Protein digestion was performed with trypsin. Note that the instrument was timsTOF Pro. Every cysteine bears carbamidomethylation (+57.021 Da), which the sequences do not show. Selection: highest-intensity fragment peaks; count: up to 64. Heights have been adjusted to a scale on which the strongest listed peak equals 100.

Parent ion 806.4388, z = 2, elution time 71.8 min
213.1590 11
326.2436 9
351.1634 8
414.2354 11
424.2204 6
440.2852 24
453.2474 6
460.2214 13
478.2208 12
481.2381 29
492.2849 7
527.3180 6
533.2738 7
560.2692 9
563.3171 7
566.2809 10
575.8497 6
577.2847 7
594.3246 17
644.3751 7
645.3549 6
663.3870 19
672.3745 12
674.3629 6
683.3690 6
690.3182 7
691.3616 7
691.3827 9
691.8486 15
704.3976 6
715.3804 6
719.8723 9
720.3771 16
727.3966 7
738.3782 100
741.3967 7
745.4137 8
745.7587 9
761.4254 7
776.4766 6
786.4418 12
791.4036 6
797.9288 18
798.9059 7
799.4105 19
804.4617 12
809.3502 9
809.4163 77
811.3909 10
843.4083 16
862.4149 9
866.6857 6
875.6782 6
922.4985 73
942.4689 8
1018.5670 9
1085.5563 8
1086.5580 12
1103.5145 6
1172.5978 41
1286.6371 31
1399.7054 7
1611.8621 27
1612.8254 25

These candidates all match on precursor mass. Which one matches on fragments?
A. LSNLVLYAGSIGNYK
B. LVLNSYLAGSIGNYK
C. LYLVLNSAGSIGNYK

B - LVLNSYLAGSIGNYK.

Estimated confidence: 0.99
Peaks accounted for: 424.2204 is y3+ +NYK | 481.2381 is y4+ +G | 594.3246 is y5+ +I | 738.3782 is y7+ +GS | 809.4163 is y8+ +A | 922.4985 is y9+ +L | 1085.5563 is y10+ +Y | 1172.5978 is y11+ +S | 1286.6371 is y12+ +N | 1399.7054 is y13+ +L | 213.1590 is b2+ +LV | 326.2436 is b3+ +L | 440.2852 is b4+ +N | 527.3180 is b5+ +S | 1018.5670 is b10+ | 720.3771 is y7-H2O+ | 791.4036 is y8-H2O+ | 453.2474 is y9-NH3++ | 691.3616 is y13-H2O++ | 691.8486 is y13-NH3++ | 741.3967 is y14-NH3++ | 672.3745 is b6-H2O+ | 786.4418 is b7-NH3+ | 797.9288 is prec-NH3++ | 414.2354 is internal-VLNS